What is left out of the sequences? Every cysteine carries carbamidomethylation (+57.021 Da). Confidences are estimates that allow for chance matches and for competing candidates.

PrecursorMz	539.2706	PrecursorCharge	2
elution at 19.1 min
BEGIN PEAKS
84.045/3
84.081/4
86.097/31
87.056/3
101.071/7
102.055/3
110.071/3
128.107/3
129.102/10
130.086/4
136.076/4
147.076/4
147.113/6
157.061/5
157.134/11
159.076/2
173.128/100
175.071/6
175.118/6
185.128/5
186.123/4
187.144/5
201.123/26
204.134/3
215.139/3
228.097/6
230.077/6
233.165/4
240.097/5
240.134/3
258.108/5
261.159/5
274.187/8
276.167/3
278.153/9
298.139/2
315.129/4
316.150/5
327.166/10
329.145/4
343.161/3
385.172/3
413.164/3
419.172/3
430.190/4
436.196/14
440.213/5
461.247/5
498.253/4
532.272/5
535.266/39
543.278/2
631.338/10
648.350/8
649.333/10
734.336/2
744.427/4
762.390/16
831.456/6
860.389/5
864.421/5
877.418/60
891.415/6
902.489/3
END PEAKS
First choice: TVDNIVCTR 99%
Molecular formula: C43H76N14O16S
Matched intensity: 61%
Bonds covered: 7 of 8
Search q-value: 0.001
Species: Nezara viridula
Specificity: one end was not made by the enzyme
Order taken from the database: T1-V2
Annotated peaks:
ion	m/z
imm L/I	86.10
imm N	87.06
a2	173.13
y1	175.12
b2	201.12
DN internal	230.08
y2	276.17
b3-18	298.14
b3	316.15
VDN internal	329.15
DNI internal	343.16
b4-17	413.16
y3-17	419.17
b4	430.19
y3	436.20
y4	535.27
b5	543.28
y5	648.35
y6	762.39
y7-17	860.39
y7	877.42

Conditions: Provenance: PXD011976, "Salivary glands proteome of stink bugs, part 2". This one is from Nezara viridula. Sample conditions: material: salivary glands; sex and stage: mature female; extract: soluble protein extract, trypsin digest. Protease for the digest: trypsin. MS used: Q Exactive Plus.